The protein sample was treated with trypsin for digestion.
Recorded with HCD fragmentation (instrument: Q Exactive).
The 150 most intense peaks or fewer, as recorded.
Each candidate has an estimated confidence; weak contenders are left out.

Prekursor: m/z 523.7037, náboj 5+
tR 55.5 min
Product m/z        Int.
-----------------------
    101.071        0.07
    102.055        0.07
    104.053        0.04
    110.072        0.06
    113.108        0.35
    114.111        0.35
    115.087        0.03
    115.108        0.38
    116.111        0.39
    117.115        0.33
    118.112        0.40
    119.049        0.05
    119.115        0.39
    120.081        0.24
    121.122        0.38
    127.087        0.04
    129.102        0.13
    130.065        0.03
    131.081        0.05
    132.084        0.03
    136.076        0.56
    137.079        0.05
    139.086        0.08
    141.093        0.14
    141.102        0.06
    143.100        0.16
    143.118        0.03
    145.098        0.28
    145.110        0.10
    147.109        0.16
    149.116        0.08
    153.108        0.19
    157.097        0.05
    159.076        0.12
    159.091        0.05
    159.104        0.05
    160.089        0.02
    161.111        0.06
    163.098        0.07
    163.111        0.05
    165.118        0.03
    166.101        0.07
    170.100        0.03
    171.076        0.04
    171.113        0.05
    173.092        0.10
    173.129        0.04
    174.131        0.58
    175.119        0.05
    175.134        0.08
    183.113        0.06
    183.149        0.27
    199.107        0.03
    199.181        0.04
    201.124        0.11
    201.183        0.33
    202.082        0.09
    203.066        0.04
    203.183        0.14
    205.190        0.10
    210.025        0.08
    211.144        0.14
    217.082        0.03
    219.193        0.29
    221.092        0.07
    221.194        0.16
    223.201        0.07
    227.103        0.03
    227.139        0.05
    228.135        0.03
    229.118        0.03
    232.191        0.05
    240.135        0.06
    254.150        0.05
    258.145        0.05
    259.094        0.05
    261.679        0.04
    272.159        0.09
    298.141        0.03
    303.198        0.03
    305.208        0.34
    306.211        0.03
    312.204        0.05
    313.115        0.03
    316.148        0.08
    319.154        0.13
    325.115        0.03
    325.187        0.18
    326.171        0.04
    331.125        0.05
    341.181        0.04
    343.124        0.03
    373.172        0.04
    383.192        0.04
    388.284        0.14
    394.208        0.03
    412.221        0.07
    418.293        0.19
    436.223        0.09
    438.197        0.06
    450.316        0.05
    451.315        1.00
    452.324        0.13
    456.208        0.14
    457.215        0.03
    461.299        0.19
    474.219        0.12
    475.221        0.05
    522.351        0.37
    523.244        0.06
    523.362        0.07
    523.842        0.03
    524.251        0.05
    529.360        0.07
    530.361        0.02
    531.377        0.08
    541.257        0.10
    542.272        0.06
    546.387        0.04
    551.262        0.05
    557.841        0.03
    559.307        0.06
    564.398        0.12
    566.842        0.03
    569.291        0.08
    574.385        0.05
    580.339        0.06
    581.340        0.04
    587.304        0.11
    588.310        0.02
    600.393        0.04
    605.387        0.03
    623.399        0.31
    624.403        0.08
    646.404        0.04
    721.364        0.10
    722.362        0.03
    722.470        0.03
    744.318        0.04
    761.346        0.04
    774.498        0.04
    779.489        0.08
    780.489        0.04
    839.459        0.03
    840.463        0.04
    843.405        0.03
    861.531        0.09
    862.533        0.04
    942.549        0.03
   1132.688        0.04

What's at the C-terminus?
Lysine, K.

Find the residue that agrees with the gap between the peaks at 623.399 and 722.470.
Gap of 99.071 observed, consistent with residue mass 99.068 for valine (V).

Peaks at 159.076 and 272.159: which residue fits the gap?
A difference of 113.083 is observed; it matches leucine or isoleucine (L/I), residue mass 113.084.

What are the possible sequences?
#1 TGLSDLLK[+304.2054]PLNSEYGVTAK[+304.2054] 0.99

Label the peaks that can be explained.
102.055: imm. E; 113.108: reporter; 114.111: reporter; 115.108: reporter; 116.111: reporter; 117.115: reporter; 118.112: reporter; 119.115: reporter; 121.122: reporter; 131.081: a2; 136.076: imm. Y; 137.079: imm. Y isotope; 159.076: b2; 240.135: int(GLS-H2O); 254.150: b3-H2O; 258.145: int(GLS); 261.679: y2++; 272.159: b3; 298.141: int(LSD-H2O); 303.198: y3-H2O++; 312.204: y3++; 313.115: int(NSE-H2O); 316.148: int(LSD); 325.187: int(PLN); 331.125: int(NSE); 341.181: b4-H2O; 373.172: int(GLSD); 451.315: y1; 456.208: b5-H2O; 457.215: b5-H2O isotope; 474.219: b5; 475.221: b5 isotope; 541.257: int(PLNSE); 557.841: b8-H2O++; 559.307: a6; 566.842: b8++; 569.291: b6-H2O; 587.304: b6; 588.310: b6 isotope; 605.387: y3-H2O; 623.399: y3; 624.403: y3 isotope; 722.470: y4; 774.498: int(DLLK[+304.2054]); 779.489: y5; 780.489: y5 isotope; 942.549: y6; 1132.688: b8

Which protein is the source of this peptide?
Photosystem I reaction center subunit IX (PCOR1329_LOCUS72479, A0ABN9X4G8, Prorocentrum cordatum), residues 69 to 87; it is shared, with other genes numbering 5.

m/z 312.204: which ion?
Peak at m/z 312.204, assigned y3++: the last 3 residues (TAK), charge 2+.